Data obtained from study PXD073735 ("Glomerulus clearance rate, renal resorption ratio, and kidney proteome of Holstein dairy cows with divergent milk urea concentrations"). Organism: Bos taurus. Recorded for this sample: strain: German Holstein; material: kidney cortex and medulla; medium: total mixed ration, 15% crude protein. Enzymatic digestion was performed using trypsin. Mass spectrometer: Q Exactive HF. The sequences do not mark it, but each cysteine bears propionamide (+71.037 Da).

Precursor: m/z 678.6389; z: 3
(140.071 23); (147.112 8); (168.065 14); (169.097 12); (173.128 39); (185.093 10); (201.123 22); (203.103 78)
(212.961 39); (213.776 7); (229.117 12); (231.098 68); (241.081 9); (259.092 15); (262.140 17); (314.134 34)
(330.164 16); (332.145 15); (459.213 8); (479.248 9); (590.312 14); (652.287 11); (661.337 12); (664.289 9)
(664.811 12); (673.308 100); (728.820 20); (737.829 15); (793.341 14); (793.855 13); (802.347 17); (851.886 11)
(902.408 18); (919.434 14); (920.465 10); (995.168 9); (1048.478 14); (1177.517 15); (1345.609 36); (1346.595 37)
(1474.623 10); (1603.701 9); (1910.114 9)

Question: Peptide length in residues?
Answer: 18 amino acid residues.

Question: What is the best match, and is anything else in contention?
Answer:
1) TETVEEPAEEEEAAKEDK, 99%

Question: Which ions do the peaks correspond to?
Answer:
- 147.112: y1
- 262.140: y2
- 590.312: y5
- 919.434: y8
- 1048.478: y9
- 1177.517: y10
- 1345.609: y12
- 673.308: y12^2
- 737.829: y13^2
- 1603.701: y14
- 802.347: y14^2
- 851.886: y15^2
- 902.408: y16^2
- 231.098: b2
- 332.145: b3
- 728.820: y13-18^2
- 793.341: y14-18^2
- 314.134: b3-18
- 203.103: a2
- 169.097: int(PA)
- 173.128: int(TV-28)
- 201.123: int(TV)
- 229.117: int(VE)
- 241.081: int(EE-18)
- 259.092: int(EE)
- 330.164: int(ETV)

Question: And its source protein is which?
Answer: Endoplasmin (HSP90B1, Q95M18), residues 286 to 303.